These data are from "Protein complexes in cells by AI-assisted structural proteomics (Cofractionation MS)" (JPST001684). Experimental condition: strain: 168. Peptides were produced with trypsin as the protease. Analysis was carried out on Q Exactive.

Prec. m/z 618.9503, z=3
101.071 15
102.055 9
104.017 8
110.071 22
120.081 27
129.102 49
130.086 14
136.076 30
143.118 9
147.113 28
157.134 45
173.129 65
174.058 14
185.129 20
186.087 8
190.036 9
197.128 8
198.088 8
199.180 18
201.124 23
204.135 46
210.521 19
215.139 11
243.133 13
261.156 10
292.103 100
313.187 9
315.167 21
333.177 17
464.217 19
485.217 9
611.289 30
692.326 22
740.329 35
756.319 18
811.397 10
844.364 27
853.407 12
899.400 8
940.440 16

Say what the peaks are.
y(1) at 147.113 | y(2) at 204.135 | y(3) at 333.177 | y(4) at 464.217 | y(5) at 611.289 | y(6) at 740.329 | y(7) at 853.407 | y(8) at 940.440 | b(4) at 485.217 | b(9) at 844.364 | y(1)-18 at 129.102 | y(1)-17 at 130.086 | y(3)-18 at 315.167 | int(GGA) at 186.087 | immonium E at 102.055 | immonium H at 110.071 | immonium F at 120.081

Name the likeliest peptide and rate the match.
M(+15.99)SHISTGGGASLEFMEGK
Estimated probability: 99%
Close rivals: -

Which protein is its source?
Phosphoglycerate kinase (pgk, P40924), residues 366 to 383.